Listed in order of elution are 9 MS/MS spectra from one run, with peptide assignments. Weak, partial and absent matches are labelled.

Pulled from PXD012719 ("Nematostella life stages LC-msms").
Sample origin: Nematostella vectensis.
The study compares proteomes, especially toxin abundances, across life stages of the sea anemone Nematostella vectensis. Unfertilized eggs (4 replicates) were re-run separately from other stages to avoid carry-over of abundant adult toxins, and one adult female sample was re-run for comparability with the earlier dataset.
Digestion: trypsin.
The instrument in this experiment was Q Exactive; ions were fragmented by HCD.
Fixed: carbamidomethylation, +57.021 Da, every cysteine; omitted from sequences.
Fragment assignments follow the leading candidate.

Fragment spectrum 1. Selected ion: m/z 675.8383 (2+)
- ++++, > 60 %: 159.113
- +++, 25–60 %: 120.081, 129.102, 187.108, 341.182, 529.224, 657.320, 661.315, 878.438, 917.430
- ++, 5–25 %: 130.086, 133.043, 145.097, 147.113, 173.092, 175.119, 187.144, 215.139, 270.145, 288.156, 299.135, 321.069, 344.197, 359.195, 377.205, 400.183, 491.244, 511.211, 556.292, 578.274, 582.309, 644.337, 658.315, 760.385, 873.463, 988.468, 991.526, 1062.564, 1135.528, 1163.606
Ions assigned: 175.12 [y1+ +R], 644.34 [y6+], 917.43 [y9+ +GSE], 988.47 [y10+ +A], 1135.53 [y11+ +F], 215.14 [b2+ +LT], 344.20 [b3-H2O+], 187.14 [a2+], 120.08 [F immonium]
Peptide matches: {"LTFAGSEATEPAR picked at isotope +1": 0.95}
Order not shown by the fragments: L1-T2, G5-E7, A8-A12

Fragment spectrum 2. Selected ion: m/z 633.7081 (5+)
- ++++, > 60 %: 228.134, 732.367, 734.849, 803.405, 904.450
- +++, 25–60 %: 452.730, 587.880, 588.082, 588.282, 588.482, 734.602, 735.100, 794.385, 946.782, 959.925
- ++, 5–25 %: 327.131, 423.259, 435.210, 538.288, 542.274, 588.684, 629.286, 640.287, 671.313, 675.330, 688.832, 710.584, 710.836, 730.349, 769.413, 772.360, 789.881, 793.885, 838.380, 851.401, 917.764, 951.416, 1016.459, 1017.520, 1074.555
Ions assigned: 423.26 [y3+ +YLK], 538.29 [y4+ +D], 732.37 [y6+ +GH], 803.41 [y7+ +A], 904.45 [y8+ +T], 452.73 [y8++], 1074.56 [y10+ +GI], 793.89 [y14++], 917.76 [y25+++], 946.78 [y26+++ +S], 587.88 [y27^5 +P], 228.13 [b2+ +LN], 1016.46 [y18-NH3++], 327.13 [int. PDN], 588.08 [y27^5 iso1], 588.28 [y27^5 iso2], 588.48 [y27^5 iso3], 794.39 [y14++ iso1]
Peptide matches: {"LNPSSGRPFSASCSKPDNWGITAGHDYLK picked at isotope +2": 0.90}
Organism: Nematostella vectensis
Order not shown by the fragments: L1-N2, S5-K15, P16-W19, G20-I21, G24-H25, Y27-K29

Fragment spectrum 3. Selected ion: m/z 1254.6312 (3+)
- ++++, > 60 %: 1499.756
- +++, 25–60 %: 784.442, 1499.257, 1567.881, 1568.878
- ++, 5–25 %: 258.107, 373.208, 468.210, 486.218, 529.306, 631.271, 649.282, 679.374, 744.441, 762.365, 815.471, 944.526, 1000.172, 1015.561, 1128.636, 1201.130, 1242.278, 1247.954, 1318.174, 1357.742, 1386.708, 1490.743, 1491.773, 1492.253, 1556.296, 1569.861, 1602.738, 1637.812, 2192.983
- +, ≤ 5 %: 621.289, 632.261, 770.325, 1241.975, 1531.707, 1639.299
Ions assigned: 373.21 [y3+ +PEK], 529.31 [y4+ +R], 744.44 [y6+ +SK], 815.47 [y7+ +A], 944.53 [y8+ +E], 1015.56 [y9+ +A], 1128.64 [y10+ +I], 1357.74 [y12+ +TQ], 679.37 [y12++], 1567.88 [y14+ +PI], 784.44 [y14++], 1318.17 [y24++], 1386.71 [y25++ +H], 1499.76 [y27++ +PE], 1556.30 [y28++ +I], 1637.81 [y29++ +Y], 486.22 [b4+], 649.28 [b5+ +Y], 762.37 [b6+ +I], 1531.71 [b12+], 1602.74 [b13+ +A], 2192.98 [b19+], 1490.74 [y27-H2O++], 468.21 [b4-H2O+], 631.27 [b5-H2O+], 632.26 [b5-NH3+], 621.29 [a5+], 1247.95 [prec-H2O+++], 258.11 [int. EQ], 770.33 [int. PEHCVF], 1568.88 [y14+ iso1]
Peptide matches: {"EVEQYIPEHCVFASN[Deamidated]TSSLPITQIAEASKRPEK picked at isotope +2": 0.90}
Organism: Nematostella vectensis
Order not shown by the fragments: E1-Q4, P7-E8, C10-F12, S14-L19, P20-I21, T22-Q23, S28-K29, P31-K33

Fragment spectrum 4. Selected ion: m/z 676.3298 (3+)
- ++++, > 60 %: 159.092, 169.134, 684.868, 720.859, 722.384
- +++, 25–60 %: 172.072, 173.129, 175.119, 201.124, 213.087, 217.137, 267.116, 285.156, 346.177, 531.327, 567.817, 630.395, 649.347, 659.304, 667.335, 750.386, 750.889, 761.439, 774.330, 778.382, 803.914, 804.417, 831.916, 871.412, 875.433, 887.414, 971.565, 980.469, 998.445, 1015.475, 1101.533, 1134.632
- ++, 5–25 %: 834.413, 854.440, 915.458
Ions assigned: 915.46 [y8+], 1101.53 [y9+ +W], 720.86 [y12++ +PEI], 871.41 [y14++ +WD], 172.07 [b2+ +NG], 285.16 [b3+ +I], 159.09 [W immonium]
Peptide matches: {"NGIWDPEIWHQSSLSEK picked at isotope +1": 0.90}
Order not shown by the fragments: N1-G2, W4-D5, P6-I8, H10-K17

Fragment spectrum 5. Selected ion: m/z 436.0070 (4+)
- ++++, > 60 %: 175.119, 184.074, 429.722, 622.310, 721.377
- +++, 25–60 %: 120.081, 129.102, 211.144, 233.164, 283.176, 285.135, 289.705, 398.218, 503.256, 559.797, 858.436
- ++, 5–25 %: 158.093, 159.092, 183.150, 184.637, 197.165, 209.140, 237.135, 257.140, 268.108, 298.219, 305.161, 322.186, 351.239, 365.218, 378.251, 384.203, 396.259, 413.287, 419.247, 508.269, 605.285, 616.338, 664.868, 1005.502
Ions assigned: 175.12 [y1+ +R], 322.19 [y2+ +F], 508.27 [y3+ +W], 622.31 [y4+ +N], 721.38 [y5+ +V], 858.44 [y6+ +H], 429.72 [y6++], 1005.50 [y7+ +F], 503.26 [y7++], 559.80 [y8++ +I], 616.34 [y9++ +L], 664.87 [y10++ +P], 413.29 [b3+ +[Carbamyl]-KKL], 158.09 [y1-NH3+], 305.16 [y2-NH3+], 605.29 [y4-NH3+], 283.18 [b2-NH3+], 396.26 [b3-NH3+], 183.15 [int. LP-CO], 209.14 [int. HV-CO], 211.14 [int. LP], 237.14 [int. HV], 257.14 [int. FH-CO], 285.14 [int. FH], 384.20 [int. FHV], 398.22 [int. IFH], 120.08 [F immonium], 159.09 [W immonium]
Peptide matches: {"[Carbamyl]-KKLPLIFHVNWFR": 0.70, "KK[Carbamyl]LPLIFHVNWFR": 0.15}

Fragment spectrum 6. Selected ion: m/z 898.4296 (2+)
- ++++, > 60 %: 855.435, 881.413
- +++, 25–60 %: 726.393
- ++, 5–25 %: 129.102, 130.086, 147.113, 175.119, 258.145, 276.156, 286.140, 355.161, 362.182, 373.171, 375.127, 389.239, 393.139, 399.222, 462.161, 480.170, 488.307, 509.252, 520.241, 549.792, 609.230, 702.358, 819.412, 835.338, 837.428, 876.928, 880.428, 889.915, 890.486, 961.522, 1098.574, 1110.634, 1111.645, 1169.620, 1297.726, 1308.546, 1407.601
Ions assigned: 147.11 [y1+ +K], 276.16 [y2+ +E], 389.24 [y3+ +L], 488.31 [y4+ +V], 890.49 [y8+], 961.52 [y9+ +A], 1098.57 [y10+ +H], 549.79 [y10++], 1169.62 [y11+ +A], 702.36 [y13++ +SF], 819.41 [y15++ +SF], 393.14 [b3+ +[Carbamyl]-DSF], 480.17 [b4+ +S], 835.34 [b7+ +FAH], 1308.55 [b12+], 1407.60 [b13+ +V], 129.10 [y1-H2O+], 130.09 [y1-NH3+], 258.15 [y2-H2O+], 375.13 [b3-H2O+], 462.16 [b4-H2O+], 609.23 [b5-H2O+], 889.92 [prec-NH3++]
Peptide matches: {"[Carbamyl]-DSFSFAHASVTDVLEK": 0.85, "other": 0.15}
Organism: Nematostella vectensis
Order not shown by the fragments: S2-F3, S9-D12

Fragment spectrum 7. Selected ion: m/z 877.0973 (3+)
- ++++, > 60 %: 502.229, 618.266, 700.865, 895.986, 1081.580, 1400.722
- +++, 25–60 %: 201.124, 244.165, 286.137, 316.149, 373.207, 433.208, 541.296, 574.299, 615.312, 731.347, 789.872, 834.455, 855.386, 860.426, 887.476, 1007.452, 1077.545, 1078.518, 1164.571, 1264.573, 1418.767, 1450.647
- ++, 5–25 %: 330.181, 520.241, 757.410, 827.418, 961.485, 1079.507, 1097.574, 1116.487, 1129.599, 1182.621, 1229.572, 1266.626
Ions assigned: 574.30 [y5+], 1400.72 [y12+], 700.87 [y12++], 757.41 [y13++ +L], 1077.55 [y19++], 1164.57 [y21++ +SS], 1266.63 [y23++ +GF], 1116.49 [b11+], 1229.57 [b12+ +L]
Peptide matches: {"PGFSSPDGELELPPDKFIEPSGWK": 0.90}
Organism: Nematostella vectensis
Order not shown by the fragments: G2-F3, P6-E11, P13-E19, P20-K24

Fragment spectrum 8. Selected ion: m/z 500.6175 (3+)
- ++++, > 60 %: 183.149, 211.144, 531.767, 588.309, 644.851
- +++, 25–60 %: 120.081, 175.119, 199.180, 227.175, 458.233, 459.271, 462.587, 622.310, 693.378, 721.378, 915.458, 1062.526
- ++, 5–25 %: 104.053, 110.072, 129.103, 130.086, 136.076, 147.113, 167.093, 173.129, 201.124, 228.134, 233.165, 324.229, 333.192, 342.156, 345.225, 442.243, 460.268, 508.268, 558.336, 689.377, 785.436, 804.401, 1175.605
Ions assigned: 175.12 [y1+ +R], 345.23 [y3+ +GL], 459.27 [y4+ +N], 558.34 [y5+ +V], 689.38 [y6+ +M], 804.40 [y7+ +D], 693.38 [y12++], 462.59 [y12+++], 227.18 [b2+ +LI], 442.24 [y4-NH3+], 199.18 [a2+], 104.05 [M immonium]
Peptide matches: {"LIVQLQDMVNGLR picked at isotope +1": 0.95}
Organism: Nematostella vectensis
Order not shown by the fragments: V3-Q6, G11-L12

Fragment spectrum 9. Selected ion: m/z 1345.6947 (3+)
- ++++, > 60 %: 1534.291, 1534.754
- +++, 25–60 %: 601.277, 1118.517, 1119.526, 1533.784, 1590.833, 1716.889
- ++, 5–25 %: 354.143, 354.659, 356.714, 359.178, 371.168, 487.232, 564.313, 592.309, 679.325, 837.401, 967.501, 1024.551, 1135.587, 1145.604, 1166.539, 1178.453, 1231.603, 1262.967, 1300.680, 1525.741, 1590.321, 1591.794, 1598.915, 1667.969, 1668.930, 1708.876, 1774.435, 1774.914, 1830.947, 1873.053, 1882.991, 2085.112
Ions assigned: 564.31 [y4+], 1118.52 [y9+], 1231.60 [y10+ +I], 1882.99 [y16+], 1533.78 [y27++], 1590.32 [y28++ +L], 1716.89 [y31++ +PGV], 359.18 [b3+ +MVQ], 487.23 [b4+ +Q], 601.28 [b5+ +N], 967.50 [b9+], 837.40 [b8-NH3+], 371.17 [int. QQN], 1119.53 [y9+ iso1], 1534.29 [y27++ iso1], 1590.83 [y28++ iso1]
Peptide matches: {"MVQQNPGVLPQLLQSMGQSNPSLLQLISSHQDEFIR picked at isotope +2": 0.90}
Organism: Nematostella vectensis
Order not shown by the fragments: M1-Q3, P6-V8, P10-N20, P21-L26, S28-D32, E33-R36